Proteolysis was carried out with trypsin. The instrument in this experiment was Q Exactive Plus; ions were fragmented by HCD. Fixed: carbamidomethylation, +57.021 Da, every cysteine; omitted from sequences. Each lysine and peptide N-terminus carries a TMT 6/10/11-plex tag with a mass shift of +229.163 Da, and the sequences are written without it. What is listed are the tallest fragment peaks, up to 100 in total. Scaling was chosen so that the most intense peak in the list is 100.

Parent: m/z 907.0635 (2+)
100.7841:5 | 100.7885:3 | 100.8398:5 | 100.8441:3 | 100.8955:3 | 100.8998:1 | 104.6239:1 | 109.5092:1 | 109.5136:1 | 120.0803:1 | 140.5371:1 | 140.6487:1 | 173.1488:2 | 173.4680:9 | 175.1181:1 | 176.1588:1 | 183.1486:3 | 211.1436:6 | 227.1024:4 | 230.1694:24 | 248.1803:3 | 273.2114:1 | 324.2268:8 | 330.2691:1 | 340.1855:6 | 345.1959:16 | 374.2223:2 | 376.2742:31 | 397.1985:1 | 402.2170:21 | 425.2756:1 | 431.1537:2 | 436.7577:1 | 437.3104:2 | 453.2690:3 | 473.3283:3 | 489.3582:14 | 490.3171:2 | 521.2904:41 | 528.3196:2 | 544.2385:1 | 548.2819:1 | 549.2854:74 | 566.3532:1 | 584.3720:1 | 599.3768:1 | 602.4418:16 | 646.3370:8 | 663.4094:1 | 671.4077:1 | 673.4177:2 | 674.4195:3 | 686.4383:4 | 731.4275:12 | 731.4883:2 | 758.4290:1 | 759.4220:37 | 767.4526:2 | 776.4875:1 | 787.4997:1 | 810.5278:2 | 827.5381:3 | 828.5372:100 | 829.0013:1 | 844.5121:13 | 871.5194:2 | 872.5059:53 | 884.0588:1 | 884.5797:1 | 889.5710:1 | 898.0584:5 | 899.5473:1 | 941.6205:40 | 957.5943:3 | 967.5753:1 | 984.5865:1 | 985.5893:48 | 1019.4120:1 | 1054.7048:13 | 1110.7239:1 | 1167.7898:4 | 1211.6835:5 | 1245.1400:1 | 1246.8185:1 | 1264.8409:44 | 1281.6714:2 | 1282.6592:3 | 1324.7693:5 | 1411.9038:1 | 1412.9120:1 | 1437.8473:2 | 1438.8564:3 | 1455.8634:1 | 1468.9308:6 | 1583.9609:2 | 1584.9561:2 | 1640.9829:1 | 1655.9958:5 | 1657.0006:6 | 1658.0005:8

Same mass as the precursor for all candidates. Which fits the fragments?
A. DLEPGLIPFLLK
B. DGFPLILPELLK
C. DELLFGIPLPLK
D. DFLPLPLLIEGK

The answer is B, DGFPLILPELLK.

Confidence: high
Peak annotations: 120.08 (imm. F), 183.15 (internal PL-CO), 211.14 (internal PL), 227.10 (internal PE), 230.17 (tag ion), 324.23 (internal PLI), 340.19 (internal LPE), 345.20 (b1), 374.22 (a2), 376.27 (y1), 402.22 (b2), 437.31 (internal PLIL), 453.27 (internal ILPE), 489.36 (y2), 521.29 (a3), 549.29 (b3), 602.44 (y3), 646.34 (b4), 663.41 (internal PLILPE), 731.43 (a5), 731.49 (y4), 759.42 (b5), 810.53 (y5-H2O), 828.54 (y5), 844.51 (a6), 872.51 (b6), 898.06 (p-H2O^2), 941.62 (y6), 957.59 (a7), 967.58 (b7-H2O), 985.59 (b7), 1054.70 (y7), 1167.79 (y8), 1211.68 (b9), 1246.82 (y9-H2O), 1264.84 (y9), 1324.77 (b10), 1411.90 (y10), 1412.91 (y10 iso1), 1437.85 (b11), 1438.86 (b11 iso1), 1468.93 (y11)